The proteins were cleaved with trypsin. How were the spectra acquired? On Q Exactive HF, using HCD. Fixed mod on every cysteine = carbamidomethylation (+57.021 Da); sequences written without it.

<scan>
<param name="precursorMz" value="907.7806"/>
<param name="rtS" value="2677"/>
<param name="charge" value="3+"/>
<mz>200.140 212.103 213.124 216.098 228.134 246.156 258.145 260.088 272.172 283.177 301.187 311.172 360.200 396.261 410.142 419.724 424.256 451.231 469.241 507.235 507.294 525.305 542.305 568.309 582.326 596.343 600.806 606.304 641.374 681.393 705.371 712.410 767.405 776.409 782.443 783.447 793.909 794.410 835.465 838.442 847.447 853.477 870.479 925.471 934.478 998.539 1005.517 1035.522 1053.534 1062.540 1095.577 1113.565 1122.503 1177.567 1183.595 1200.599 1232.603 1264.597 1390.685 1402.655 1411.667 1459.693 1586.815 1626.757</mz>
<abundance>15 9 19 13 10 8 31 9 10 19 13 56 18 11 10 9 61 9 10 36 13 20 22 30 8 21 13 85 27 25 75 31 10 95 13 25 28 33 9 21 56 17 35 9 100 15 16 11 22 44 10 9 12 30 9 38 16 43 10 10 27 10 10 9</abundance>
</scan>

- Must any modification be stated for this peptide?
  Yes, it carries oxidation on M26.

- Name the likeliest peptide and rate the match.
  SAVPGGVITAGNASQFSDGASAAVVM(+15.99)NAR
Confidence in the match: 99%

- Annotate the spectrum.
  internal-PGG at 212.103; internal-SQ at 216.098; y2 at 246.156; b3 at 258.145; internal-SDG at 260.088; internal-VPGG at 311.172; y3 at 360.200; internal-PGGVI at 424.256; b6-18 at 451.231; b6 at 469.241; y4 at 507.235; internal-PGGVIT at 525.305; y5-64 at 542.305; b7 at 568.309; y5 at 606.304; y6-64 at 641.374; b8 at 681.393; y6 at 705.371; y7-64 at 712.410; y7 at 776.409; b9 at 782.443; y8-64 at 783.447; b10-18 at 835.465; y8 at 847.447; b10 at 853.477; y9-64 at 870.479; y9 at 934.478; y11-64 at 998.539; y10 at 1005.517; y11 at 1062.540; b13 at 1095.577; y12-64 at 1113.565; y12 at 1177.567; y13-64 at 1200.599; y26^2 at 1232.603; y13 at 1264.597; y14 at 1411.667; y16 at 1626.757

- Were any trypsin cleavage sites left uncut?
  No site was missed.

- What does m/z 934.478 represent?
  That's y9 at m/z 934.478, in other words the last 9 residues (SAAVVMNAR), charge 1+.

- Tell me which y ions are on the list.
  y2, y3, y4, y5, y6, y7, y8, y9, y10, y11, y12, y13, y14, y16 and y26.

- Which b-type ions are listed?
  b3, b6, b7, b8, b9, b10 and b13.